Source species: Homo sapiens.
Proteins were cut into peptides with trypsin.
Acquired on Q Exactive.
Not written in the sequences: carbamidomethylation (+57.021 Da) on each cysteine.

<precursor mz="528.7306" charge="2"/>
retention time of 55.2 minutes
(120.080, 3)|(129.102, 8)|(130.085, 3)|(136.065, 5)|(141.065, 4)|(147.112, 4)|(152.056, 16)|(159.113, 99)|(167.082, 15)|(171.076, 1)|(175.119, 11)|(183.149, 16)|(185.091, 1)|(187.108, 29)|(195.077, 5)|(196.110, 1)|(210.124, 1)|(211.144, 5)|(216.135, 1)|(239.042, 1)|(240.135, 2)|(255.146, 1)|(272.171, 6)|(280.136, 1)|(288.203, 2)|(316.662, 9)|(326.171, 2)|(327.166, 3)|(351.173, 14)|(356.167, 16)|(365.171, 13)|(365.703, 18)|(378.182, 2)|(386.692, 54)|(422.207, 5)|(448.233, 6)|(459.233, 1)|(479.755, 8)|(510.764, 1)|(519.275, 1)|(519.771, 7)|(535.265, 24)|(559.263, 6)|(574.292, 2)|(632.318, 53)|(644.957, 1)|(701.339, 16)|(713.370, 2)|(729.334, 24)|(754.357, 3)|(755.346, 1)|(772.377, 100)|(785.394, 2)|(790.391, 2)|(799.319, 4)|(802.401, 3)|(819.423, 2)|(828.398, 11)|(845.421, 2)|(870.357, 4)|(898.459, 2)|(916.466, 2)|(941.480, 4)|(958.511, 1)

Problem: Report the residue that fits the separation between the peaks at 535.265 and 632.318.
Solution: Taking the difference yields 97.053, in agreement with proline (P), residue mass 97.053.

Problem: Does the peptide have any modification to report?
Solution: Modified: yes (phosphorylation on S4).

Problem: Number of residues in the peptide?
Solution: 9 residues in total.

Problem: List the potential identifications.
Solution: SVAS(+79.97)PSCLR
Confidence in the match: very strong

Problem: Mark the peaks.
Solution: y7-H3PO4 at 772.377 | a2 at 159.113 | y7-H3PO4²⁺ at 386.692 | y5 at 632.318 | b2 at 187.108 | y4 at 535.265 | y6-H3PO4 at 701.339 | int PS-H2O at 167.082 | y6-H3PO4²⁺ at 351.173 | y1 at 175.119 | y5²⁺ at 316.662 | y3 at 448.233 | y6 at 799.319 | y7 at 870.357 | b4-H3PO4 at 327.166 | y2 at 288.203 | b3-H2O at 240.135 | int AS(+79.97) at 239.042 | int PS at 185.091

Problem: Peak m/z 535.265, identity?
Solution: m/z 535.265 is identified as y4, representing the last 4 residues (SCLR), charge 1+.

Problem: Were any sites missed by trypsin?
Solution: Zero missed sites.

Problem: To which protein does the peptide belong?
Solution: Transcription regulator protein BACH2 (BACH2, Q9BYV9), residues 334 to 342.

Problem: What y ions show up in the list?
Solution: y1, y2, y3, y4, y5, y6 and y7.